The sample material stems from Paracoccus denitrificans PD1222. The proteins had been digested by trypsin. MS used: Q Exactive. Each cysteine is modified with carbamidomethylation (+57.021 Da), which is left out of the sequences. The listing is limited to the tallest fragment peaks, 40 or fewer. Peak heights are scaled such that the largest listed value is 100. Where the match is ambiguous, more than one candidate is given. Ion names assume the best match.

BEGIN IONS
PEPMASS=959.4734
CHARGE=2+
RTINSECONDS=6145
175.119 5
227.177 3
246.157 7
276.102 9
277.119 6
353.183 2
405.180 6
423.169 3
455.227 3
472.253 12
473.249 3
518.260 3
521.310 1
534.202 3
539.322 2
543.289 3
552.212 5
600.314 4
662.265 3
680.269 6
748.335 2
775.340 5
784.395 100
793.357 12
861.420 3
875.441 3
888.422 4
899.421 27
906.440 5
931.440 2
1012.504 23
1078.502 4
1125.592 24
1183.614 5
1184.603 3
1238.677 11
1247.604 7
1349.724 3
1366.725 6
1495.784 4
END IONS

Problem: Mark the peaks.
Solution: y1 175.12, internal LL 227.18, y2 246.16, b3 276.10, internal FE 277.12, internal FEQ 405.18, b4 423.17, y4-NH3 455.23, y4 472.25, internal FEQL 518.26, b5-H2O 534.20, y5 543.29, b5 552.21, y6 600.31, b6-H2O 662.27, b6 680.27, b7-H2O 775.34, y8 784.40, b7 793.36, b8-H2O 888.42, y9 899.42, b8 906.44, y10 1012.50, y11 1125.59, y12 1238.68, y13 1366.73, y14 1495.78

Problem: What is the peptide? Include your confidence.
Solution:
1. SGMFEQLLLDPSGAPEAR - 0.99

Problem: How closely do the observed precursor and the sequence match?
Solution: That is an error of +1.1 ppm, since the calculated m/z is 959.4724.

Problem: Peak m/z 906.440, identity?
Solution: The peak at m/z 906.440 is b8: the first 8 residues (SGMFEQLL), charge 1+.

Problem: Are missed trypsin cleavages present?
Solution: There are none.

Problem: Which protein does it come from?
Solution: Uncharacterized protein (Pden_3470, A1B7P7), residues 144 to 161.